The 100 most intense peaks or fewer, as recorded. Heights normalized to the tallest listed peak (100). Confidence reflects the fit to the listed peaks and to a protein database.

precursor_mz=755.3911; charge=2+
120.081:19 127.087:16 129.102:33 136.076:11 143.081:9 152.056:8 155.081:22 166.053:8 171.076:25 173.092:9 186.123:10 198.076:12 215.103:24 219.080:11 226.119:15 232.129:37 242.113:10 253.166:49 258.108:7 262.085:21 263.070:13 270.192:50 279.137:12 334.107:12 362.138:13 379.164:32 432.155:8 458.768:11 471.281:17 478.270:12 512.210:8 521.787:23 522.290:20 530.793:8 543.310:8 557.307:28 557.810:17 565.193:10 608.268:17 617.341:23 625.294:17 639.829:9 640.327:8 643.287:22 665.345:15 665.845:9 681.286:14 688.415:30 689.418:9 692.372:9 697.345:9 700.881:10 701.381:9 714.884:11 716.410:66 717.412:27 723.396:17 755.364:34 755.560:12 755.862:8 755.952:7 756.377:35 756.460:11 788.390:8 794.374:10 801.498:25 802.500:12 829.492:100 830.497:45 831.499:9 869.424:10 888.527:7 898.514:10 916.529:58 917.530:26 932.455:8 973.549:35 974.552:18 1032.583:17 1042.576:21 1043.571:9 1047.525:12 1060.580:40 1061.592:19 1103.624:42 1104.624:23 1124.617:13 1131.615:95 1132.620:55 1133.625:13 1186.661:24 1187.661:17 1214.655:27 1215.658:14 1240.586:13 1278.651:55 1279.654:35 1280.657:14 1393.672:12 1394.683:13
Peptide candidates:
- LRPSYVLSGSAM[Oxidation]NV (99%)
Mods: oxidation on M12
Monoisotopic mass: 1508.7657 Da
Mass error: +1.3 ppm
Backbone bonds with an ion: 9 of 13
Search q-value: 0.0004
Precursor neutral mass: 1508.768 Da
Order not fixed by the main ion series: L1-R2, P3-Y5, N13-V14
Marked peaks: 136.076 [immonium Y]; 215.103 [y2-NH3]; 219.080 [int(AM[Oxidation])]; 232.129 [y2]; 253.166 [b2-NH3]; 262.085 [int(M[Oxidation]N)]; 270.192 [b2]; 362.138 [y3-NH3]; 379.164 [y3]; 458.768 [b8++]; 478.270 [b9-H2O++]; 521.787 [b10-H2O++]; 522.290 [b10-H2O++ isotope]; 530.793 [b10++]; 557.307 [b11-H2O++]; 557.810 [b11-H2O++ isotope]; 617.341 [b5]; 639.829 [b12++]; 640.327 [b12++ isotope]; 681.286 [y7]; 688.415 [a6]; 689.418 [a6 isotope]; 716.410 [b6]; 717.412 [b6 isotope]; 723.396 [prec-CH4SO++]; 794.374 [y8]; 801.498 [a7]; 802.500 [a7 isotope]; 829.492 [b7]; 830.497 [b7 isotope]; 831.499 [b7 2nd isotope]; 888.527 [a8]; 898.514 [b8-H2O]; 916.529 [b8]; 917.530 [b8 isotope]; 973.549 [b9]; 974.552 [b9 isotope]; 1032.583 [a10]; 1042.576 [b10-H2O]; 1043.571 [b10-H2O isotope]; 1060.580 [b10]; 1061.592 [b10 isotope]; 1103.624 [a11]; 1104.624 [a11 isotope]; 1131.615 [b11]; 1132.620 [b11 isotope]; 1133.625 [b11 2nd isotope]; 1214.655 [b12-CH4SO]; 1215.658 [b12-CH4SO isotope]; 1240.586 [y12]; 1278.651 [b12]; 1279.654 [b12 isotope]; 1280.657 [b12 2nd isotope]

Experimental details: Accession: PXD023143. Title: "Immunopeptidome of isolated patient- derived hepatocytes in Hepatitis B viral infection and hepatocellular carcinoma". Origin (species): Homo sapiens. Sample conditions: extract: HLA-I bound peptides (immunoprecipitation). The spectra come from peptides that were not subjected to protease digestion. Tandem mass spectra were obtained on Orbitrap Fusion Lumos by means of HCD fragmentation.